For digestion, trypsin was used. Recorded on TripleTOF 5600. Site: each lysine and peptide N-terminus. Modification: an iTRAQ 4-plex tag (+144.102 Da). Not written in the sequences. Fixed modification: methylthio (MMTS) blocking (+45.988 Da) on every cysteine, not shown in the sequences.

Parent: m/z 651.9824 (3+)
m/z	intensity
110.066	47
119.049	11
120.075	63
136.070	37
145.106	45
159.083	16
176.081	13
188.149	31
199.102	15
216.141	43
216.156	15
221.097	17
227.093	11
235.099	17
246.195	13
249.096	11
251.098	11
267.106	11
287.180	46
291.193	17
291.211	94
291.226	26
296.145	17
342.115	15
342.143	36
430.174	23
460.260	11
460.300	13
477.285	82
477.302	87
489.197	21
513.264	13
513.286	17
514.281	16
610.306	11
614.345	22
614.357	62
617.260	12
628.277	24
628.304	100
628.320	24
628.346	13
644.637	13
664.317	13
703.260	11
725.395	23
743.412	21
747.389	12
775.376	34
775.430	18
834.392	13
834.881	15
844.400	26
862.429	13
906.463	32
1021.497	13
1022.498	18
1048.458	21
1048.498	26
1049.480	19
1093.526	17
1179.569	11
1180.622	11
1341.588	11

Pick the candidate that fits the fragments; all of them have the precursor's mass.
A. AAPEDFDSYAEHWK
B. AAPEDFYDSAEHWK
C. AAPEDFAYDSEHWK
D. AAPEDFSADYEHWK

It is D, AAPEDFSADYEHWK.

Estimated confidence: 99%
Fragment ions:
- 628.304: b(5)
- 291.211: y(1)
- 477.302: y(2)
- 614.357: y(3)
- 287.180: b(2)
- 775.376: b(6)
- 906.463: y(5)
- 188.149: a(1)
- 844.400: b(7)-H2O
- 725.395: y(4)-H2O
- 430.174: int. YEH
- 489.197: int. PEDF
- 1048.458: b(9)
- 513.286: b(4)
- 834.392: y(12)++
- 1021.497: y(6)
- 460.260: y(2)-NH3
- 610.306: b(5)-H2O
- 1179.569: y(8)